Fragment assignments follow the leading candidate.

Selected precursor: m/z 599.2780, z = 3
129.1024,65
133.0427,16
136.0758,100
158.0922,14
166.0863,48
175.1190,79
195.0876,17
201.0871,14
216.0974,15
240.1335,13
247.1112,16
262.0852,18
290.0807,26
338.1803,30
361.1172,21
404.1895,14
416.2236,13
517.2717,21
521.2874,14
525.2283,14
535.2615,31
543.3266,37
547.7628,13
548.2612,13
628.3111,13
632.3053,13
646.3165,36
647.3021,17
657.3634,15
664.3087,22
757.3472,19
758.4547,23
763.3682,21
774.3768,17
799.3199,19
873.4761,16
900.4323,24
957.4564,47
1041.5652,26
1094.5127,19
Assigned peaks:
175.1190: y1
535.2615: y4
664.3087: y5
763.3682: y6
900.4323: y7
957.4564: y8
1094.5127: y9
547.7628: y9^2
158.0922: y1-17
361.1172: int. C(+57.02)EA
133.0427: Imm-C(cam)
548.2612: y9^2 13C
Rank 1: VC(+57.02)EALEHGHVEWSSR (99%)
Formula: C76H114N24O25S; Calculated monoisotopic mass: 1794.8108 Da; Precursor mass error: +0.8 ppm; Explained intensity: 32%; From protein: Prolyl 3-hydroxylase OGFOD1 (OGFOD1, Q8N543); Position in protein: 307-321; Protein's organism: Homo sapiens; Observed mass: 1794.812 Da; Order not shown by the fragments: V1-E6, W12-S14

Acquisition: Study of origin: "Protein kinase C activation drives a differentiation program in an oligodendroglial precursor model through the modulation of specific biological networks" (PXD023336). Sample source (organism): Homo sapiens. Recorded for this sample: strain: MO3.13 oligodendroglial cell line; material: cells; treatment: untreated control; medium: DMEM high glucose with 10% FBS. Proteolytic enzyme: trypsin. Instrument: Q Exactive (fragmentation by HCD).